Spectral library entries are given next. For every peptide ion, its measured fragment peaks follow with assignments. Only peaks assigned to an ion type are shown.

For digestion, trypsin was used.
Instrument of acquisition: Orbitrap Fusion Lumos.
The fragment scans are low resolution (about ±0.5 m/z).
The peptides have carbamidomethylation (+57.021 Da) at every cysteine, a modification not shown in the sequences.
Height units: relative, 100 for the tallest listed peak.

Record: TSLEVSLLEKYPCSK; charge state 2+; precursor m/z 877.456
129.15: 33 "y1-H2O" / 189.12: 16 "b2" / 284.10: 34 "b3-H2O" / 302.12: 18 "b3"
413.17: 15 "b4-H2O" / 431.20: 35 "b4" / 491.18: 100 "y4" / 502.19: 12 "a5"
613.00: 12 "y10++" / 654.30: 41 "y5" / 662.28: 15 "y11++" / 764.27: 18 "y6-H2O"
782.30: 13 "y6"
Probability: 99%

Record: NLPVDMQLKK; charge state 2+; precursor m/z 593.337
129.12: 9 "y1-H2O" / 147.16: 4 "y1" / 200.13: 100 "a2" / 228.13: 14 "b2"
275.25: 4 "y2" / 325.17: 4 "b3" / 388.28: 5 "y3" / 470.79: 3 "y8-H2O++"
479.77: 61 "y8++" / 498.29: 3 "y4-H2O" / 647.35: 13 "y5" / 762.35: 32 "y6"
861.45: 18 "y7" / 958.44: 43 "y8"
Probability: 99%

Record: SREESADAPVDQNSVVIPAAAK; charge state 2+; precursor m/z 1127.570
147.10: 14 "y1" / 218.10: 10 "y2" / 227.22: 6 "b2-NH3" / 244.14: 8 "b2"
289.13: 11 "y3" / 439.30: 11 "y5-H2O" / 457.23: 100 "y5" / 458.25: 36 "y5 13C"
502.33: 7 "b4" / 570.24: 11 "y6" / 656.30: 6 "y13++" / 700.28: 16 "b13++"
758.26: 6 "b7-NH3" / 775.28: 63 "b7" / 776.30: 28 "b7 13C" / 846.25: 54 "b8"
847.29: 34 "b8 13C"
Probability: 99%